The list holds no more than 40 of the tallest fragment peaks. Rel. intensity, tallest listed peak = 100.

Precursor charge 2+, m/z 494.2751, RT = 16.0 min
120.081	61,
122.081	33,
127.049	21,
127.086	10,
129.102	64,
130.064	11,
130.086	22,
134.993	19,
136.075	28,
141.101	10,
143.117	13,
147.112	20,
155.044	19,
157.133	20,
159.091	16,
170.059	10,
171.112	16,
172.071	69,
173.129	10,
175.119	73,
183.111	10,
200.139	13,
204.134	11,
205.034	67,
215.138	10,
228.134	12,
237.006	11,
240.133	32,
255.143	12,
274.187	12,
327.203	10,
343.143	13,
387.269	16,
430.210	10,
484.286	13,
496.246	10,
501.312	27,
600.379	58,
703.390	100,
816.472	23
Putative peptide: GNLCVNLVR
ID confidence: 99%
Modified residues: none | Molecular formula: C41H74N14O12S | Calculated mass: 986.5331 Da | Mass error: +2.5 ppm | Explained intensity: 45% | Bonds covered: 7 of 8 | Residues the ladder does not order: G1-N2
Annotation: b2-NH3+ (155.044); b2+ (172.071); y1+ (175.119); NL-CO internal (200.139); NL internal (228.134); y2+ (274.187); VNL internal (327.203); y3+ (387.269); NLCV internal (430.210); y4-NH3+ (484.286); y4+ (501.312); y5+ (600.379); y6+ (703.390); y7+ (816.472)

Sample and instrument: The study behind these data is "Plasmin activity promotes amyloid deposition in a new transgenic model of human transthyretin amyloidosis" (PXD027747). Sample origin: Mus musculus. Transgenic mice expressing human transthyretin S52P were seeded with amyloid fibrils to model cardiac ATTR amyloidosis. Amyloid deposits in heart and tongue were microdissected and analysed by proteomics, and alpha2-antiplasmin knockout was tested for effect on amyloid deposition. Peptides were generated by digestion with trypsin. Instrument and fragmentation method: Q Exactive, HCD.